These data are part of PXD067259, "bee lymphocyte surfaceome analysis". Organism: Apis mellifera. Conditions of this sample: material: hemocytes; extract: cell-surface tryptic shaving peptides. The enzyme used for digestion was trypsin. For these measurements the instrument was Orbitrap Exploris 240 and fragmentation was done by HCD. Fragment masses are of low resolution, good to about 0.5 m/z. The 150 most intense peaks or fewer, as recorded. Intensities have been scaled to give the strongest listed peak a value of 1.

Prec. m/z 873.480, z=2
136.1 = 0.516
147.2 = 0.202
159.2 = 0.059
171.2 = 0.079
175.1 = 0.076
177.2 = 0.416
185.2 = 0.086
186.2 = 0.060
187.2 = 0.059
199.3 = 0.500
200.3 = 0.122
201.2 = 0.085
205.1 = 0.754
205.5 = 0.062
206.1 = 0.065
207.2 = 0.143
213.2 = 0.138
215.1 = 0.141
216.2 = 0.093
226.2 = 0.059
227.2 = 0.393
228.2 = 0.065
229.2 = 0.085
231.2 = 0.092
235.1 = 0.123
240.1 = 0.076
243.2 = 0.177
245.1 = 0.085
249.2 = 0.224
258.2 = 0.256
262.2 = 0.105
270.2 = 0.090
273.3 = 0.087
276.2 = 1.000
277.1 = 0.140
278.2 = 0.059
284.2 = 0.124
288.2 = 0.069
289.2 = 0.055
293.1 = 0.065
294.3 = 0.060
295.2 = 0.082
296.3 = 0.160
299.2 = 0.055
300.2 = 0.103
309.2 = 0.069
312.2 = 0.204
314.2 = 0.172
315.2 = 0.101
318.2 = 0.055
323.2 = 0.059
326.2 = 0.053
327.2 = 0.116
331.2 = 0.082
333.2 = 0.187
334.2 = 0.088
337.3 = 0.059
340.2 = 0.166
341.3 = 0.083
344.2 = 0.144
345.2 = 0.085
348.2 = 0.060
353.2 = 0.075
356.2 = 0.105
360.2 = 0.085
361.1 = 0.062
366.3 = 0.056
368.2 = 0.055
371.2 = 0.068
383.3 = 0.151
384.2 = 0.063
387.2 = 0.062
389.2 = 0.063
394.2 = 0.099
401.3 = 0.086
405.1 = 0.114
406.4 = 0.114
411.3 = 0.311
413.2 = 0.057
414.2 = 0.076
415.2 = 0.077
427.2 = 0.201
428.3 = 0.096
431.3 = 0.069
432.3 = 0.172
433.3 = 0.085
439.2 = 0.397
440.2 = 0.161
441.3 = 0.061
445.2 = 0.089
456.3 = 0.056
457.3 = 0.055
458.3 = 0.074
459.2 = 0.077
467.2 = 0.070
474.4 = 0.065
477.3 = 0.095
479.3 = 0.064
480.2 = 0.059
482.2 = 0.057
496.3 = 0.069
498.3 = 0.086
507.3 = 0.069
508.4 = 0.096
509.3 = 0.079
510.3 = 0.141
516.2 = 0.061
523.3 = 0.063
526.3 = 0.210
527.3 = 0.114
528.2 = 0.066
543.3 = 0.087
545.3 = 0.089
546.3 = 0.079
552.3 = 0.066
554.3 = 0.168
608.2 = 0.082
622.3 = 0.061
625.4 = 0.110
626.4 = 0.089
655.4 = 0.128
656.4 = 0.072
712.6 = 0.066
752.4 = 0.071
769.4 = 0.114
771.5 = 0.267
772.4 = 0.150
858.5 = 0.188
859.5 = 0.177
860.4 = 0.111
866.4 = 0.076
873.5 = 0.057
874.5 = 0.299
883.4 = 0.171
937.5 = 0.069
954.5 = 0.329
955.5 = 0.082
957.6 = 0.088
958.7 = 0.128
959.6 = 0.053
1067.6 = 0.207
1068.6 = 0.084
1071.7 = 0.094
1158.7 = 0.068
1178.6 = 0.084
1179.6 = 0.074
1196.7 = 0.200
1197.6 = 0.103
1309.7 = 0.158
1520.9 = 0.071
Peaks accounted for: 147.2 y1, 199.3 a2, 227.2 b2, 245.1 y2-NH3, 262.2 y2, 296.3 b3-H2O, 314.2 b3, 333.2 y3, 383.3 b4-H2O, 401.3 b4, 415.2 y4-NH3, 432.3 y4, 474.4 a5, 479.3 y9++, 545.3 y5, 771.5 y7, 772.4 y7 13C, 858.5 y8, 957.6 y9
Candidate sequences:
  LISSTSSLVSPELVADK (0.99)
Elemental formula: C76H132N18O28
Share of listed intensity explained: 17%
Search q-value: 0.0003
From protein: 3-dehydrosphinganine reductase (408892, A0A7M7R342)
Organism: Apis mellifera
Residues whose order the peaks leave open: T5-L8, P11-E12